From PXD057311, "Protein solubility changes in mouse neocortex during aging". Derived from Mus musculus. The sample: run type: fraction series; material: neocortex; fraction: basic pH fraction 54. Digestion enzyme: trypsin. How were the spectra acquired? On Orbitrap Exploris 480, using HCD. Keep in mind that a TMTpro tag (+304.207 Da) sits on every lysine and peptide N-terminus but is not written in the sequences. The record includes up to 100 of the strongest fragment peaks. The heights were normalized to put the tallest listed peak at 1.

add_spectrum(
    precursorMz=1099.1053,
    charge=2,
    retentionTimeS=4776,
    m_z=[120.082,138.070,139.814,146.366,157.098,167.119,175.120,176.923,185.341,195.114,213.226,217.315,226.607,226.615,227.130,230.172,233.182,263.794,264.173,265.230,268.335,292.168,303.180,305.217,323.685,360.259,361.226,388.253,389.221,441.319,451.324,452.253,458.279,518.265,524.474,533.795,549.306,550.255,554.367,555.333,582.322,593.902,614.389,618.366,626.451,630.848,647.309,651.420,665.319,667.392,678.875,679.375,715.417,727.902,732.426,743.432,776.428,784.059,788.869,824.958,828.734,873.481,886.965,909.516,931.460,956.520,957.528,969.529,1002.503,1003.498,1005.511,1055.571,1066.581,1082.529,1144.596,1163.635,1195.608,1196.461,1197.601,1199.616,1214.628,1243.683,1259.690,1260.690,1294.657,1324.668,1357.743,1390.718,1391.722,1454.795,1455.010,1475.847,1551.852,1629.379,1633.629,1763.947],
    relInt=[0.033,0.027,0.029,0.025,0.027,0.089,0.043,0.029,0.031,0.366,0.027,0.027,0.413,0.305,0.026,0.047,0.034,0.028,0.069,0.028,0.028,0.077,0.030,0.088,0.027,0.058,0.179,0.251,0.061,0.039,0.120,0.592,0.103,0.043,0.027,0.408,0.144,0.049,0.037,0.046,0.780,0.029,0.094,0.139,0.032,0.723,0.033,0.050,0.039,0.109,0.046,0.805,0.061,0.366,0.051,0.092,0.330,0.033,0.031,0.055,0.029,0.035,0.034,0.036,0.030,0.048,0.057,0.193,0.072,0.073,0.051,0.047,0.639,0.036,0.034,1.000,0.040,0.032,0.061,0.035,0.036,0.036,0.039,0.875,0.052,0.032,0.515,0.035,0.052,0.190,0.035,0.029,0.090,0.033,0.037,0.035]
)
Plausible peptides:
- M(+15.99)PPPPPPPPPEEYK (99%)
Formula: C91[13C]14H159N17[15N]4O27S | Error: +7.9 ppm | Share of listed intensity explained: 66% | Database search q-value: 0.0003 | Residues the ladder does not order: P10-E11
Assigned peaks:
internal PP-CO	167.119
internal PP	195.114
internal PPP	292.168
cleaved tag	305.217
internal PPPP	389.221
y1	451.324
b1	452.253
internal PPPPE	518.265
b2	549.306
internal PPPEE	550.255
y7++	582.322
y2	614.389
a3	618.366
y8++	630.848
internal PPPPEE	647.309
y9++	679.375
y10++	727.902
y3	743.432
y11++	776.428
y12++	824.958
y13++	873.481
y5	969.529
y6	1066.581
y7	1163.635
y8	1260.690
y9	1357.743
y11	1551.852